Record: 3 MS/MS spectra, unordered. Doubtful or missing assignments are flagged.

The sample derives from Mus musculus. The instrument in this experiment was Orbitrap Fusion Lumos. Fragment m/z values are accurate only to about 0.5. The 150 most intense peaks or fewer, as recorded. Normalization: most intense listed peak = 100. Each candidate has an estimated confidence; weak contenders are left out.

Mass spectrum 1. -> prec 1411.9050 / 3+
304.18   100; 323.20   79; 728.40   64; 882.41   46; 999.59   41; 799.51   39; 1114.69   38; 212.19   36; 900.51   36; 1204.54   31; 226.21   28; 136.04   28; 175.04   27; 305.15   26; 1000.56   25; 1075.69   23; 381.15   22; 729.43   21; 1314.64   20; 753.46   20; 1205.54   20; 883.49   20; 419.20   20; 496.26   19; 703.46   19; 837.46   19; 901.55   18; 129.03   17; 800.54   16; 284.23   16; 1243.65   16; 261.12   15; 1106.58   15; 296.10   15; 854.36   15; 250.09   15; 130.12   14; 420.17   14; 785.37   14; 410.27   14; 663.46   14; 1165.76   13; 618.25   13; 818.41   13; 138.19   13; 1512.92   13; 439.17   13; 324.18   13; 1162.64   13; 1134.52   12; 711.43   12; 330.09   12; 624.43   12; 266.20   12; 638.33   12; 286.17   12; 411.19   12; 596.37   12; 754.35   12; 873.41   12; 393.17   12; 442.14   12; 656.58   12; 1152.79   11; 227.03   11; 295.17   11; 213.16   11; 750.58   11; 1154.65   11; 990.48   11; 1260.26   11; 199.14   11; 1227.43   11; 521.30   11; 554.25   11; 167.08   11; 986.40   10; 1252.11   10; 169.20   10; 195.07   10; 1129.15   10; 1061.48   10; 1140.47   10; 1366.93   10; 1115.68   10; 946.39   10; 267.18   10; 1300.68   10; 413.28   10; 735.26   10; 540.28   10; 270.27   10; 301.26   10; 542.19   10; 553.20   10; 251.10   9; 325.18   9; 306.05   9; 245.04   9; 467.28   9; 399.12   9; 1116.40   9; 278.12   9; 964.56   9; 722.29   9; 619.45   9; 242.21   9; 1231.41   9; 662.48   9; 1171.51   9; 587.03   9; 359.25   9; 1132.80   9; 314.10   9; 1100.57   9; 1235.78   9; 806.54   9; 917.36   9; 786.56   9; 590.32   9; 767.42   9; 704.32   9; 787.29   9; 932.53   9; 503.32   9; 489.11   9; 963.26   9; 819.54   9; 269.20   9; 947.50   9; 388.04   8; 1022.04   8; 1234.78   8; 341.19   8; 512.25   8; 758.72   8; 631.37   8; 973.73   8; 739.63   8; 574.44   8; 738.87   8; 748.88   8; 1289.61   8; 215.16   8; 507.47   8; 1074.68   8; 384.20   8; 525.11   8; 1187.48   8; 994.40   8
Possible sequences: unknown

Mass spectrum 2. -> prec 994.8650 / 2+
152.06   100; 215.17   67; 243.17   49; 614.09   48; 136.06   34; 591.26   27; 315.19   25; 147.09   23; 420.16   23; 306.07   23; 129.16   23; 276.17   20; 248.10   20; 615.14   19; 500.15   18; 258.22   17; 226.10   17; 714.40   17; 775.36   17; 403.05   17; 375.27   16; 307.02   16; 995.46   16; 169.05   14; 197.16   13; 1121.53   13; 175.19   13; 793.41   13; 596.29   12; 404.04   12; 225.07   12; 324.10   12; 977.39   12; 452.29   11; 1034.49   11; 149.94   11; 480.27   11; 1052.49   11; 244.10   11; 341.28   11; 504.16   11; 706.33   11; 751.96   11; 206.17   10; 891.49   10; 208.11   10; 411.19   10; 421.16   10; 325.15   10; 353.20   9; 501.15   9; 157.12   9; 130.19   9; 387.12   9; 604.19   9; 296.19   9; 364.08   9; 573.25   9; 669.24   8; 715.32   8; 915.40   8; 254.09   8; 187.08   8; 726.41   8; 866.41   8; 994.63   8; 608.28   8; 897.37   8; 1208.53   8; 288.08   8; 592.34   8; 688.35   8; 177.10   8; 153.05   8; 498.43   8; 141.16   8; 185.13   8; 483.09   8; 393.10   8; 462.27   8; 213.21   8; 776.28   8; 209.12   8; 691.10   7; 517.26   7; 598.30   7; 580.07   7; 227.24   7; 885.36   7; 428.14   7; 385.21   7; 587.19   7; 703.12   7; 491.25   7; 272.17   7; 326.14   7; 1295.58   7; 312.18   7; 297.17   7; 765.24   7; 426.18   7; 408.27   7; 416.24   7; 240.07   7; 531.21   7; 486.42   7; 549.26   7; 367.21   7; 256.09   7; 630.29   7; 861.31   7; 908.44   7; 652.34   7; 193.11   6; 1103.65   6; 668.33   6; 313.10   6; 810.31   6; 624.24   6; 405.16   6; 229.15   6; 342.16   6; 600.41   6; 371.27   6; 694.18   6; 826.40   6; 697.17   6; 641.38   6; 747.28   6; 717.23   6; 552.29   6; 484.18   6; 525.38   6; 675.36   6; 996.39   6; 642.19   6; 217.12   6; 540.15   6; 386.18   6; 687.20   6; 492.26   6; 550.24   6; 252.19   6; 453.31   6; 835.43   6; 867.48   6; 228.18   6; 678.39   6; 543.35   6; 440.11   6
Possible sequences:
#1 ELVS[+79.9663]SSSSGS[+79.9663]DSDSEVEK | 0.20
#2 ELVS[+79.9663]SSSS[+79.9663]GSDSDSEVEK | 0.20
#3 ELVS[+79.9663]SSS[+79.9663]SGSDSDSEVEK | 0.15
#4 ELVSS[+79.9663]SSS[+79.9663]GSDSDSEVEK | 0.10
The fragments leave the site open.
Peaks accounted for, taking the likeliest candidate:
ion	m/z
y1-H2O	129.16
y1	147.09
a2	215.17
b2-H2O	225.07
b2	243.17
y2	276.17
y3	375.27
b4-H3PO4	411.19
b4-H2O	491.25
y4	504.16
y5	591.26
y5 iso1	592.34
b5	596.29
y6	706.33
y7-H2O or y15-H3PO4^2+	775.36
y7	793.41
y8	908.44
y9-H3PO4	977.39
y10-H3PO4	1034.49
y11-H3PO4	1121.53
y12-H3PO4	1208.53
y13-H3PO4	1295.58

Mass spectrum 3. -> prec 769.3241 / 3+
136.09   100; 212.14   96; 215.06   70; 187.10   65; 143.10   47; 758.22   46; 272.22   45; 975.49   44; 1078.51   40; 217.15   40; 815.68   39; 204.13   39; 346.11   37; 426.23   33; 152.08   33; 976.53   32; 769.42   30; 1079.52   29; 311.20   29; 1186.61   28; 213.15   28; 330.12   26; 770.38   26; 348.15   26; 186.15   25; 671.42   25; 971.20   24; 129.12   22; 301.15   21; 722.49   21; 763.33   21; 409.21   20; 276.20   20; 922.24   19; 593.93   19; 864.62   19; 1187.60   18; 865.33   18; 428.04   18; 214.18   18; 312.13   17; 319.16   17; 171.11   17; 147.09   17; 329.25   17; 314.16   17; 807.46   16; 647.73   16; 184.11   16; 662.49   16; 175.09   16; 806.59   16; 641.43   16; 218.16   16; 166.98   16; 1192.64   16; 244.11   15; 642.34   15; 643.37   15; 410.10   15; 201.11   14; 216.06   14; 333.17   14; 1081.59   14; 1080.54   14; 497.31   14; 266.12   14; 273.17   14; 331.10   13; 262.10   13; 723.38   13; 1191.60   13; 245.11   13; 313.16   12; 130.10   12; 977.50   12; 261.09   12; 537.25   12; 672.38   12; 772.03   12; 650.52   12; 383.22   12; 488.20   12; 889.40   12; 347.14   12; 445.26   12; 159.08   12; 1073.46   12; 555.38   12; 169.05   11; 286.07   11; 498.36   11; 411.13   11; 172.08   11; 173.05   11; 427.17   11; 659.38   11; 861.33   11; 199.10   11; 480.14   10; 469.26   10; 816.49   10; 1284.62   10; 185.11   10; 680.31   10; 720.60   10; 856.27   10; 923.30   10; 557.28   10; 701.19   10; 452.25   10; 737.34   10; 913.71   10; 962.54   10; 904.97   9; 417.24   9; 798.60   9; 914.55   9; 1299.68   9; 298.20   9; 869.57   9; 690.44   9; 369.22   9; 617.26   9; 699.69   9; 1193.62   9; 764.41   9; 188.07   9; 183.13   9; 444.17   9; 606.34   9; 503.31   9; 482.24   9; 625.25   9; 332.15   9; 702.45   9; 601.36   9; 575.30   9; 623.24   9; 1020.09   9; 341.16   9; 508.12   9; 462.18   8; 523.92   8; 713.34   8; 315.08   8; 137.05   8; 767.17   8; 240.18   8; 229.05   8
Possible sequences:
#1 AVPNVDAGSIIS[+79.9663]DTERS[+79.9663]DDGK | 0.50
#2 AVPNVDAGSIIS[+79.9663]DT[+79.9663]ERSDDGK | 0.30
#3 AVPNVDAGS[+79.9663]IISDT[+79.9663]ERSDDGK | 0.05
#4 AVPNVDAGS[+79.9663]IISDTERS[+79.9663]DDGK | 0.05
The fragments leave the site open.
Species: Mus musculus
Peaks accounted for, taking the likeliest candidate:
ion	m/z
a2	143.10
y1	147.09
b2	171.11
y2	204.13
a3	240.18
y3	319.16
y5	601.36
y6-H3PO4	659.38
y8-H3PO4	889.40
y18^2+	1020.09